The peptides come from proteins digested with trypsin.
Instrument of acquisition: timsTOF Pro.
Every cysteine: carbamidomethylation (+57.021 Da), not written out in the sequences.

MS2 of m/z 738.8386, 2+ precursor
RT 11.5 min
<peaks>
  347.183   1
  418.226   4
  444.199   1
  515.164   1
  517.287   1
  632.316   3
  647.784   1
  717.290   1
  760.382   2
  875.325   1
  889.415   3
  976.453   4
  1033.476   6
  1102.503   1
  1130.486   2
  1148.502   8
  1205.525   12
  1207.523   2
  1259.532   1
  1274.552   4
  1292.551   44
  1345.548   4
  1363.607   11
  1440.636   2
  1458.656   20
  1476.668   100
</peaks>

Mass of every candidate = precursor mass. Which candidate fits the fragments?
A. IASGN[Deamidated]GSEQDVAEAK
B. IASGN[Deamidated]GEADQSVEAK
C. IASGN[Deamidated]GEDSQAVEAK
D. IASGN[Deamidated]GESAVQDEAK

Best fit: A

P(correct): 99%
Peak annotations:
y4	418.226
b5	444.199
y5	517.287
y6	632.316
b8	717.290
y7	760.382
y8	889.415
y9	976.453
y10	1033.476
b12	1130.486
y11	1148.502
y12	1205.525
b13	1259.532
y13-18	1274.552
y13	1292.551
y14	1363.607
p	1476.668